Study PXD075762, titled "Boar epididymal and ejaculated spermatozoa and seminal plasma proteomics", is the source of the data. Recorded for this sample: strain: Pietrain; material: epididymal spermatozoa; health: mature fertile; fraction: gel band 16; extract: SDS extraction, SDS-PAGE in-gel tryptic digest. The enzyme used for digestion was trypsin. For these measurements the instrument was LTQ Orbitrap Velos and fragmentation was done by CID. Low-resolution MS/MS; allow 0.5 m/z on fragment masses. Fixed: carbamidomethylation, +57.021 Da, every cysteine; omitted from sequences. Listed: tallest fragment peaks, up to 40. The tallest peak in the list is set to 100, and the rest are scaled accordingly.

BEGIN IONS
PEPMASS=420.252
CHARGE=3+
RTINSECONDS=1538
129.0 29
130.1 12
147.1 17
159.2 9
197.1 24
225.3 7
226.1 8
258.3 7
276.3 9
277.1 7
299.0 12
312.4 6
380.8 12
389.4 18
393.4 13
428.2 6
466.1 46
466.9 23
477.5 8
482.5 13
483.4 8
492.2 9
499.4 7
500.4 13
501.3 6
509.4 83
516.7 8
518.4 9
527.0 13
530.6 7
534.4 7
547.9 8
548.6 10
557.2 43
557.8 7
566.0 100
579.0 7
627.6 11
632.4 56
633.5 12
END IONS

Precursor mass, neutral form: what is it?
The expression (m/z − 1.00728) × 3 evaluates to 1257.734 Da.

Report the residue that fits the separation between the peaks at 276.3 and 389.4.
A residue mass of 113.1, that of leucine or isoleucine (L/I), matches the observed gap of 113.1.

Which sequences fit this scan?
#1 KLSVAKNELEK	99%

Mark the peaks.
147.1 y1, 225.3 b2-NH3, 258.3 y2-H2O, 276.3 y2, 312.4 b3-NH3, 380.8 y6 2+, 389.4 y3, 466.1 y8 2+, 499.4 b5, 500.4 y9-H2O 2+ or y4-H2O, 509.4 y9 2+, 518.4 y4, 547.9 b10-H2O 2+, 557.2 b10 2+, 566.0 y10 2+, 627.6 b6, 632.4 y5, 633.5 y5 isotope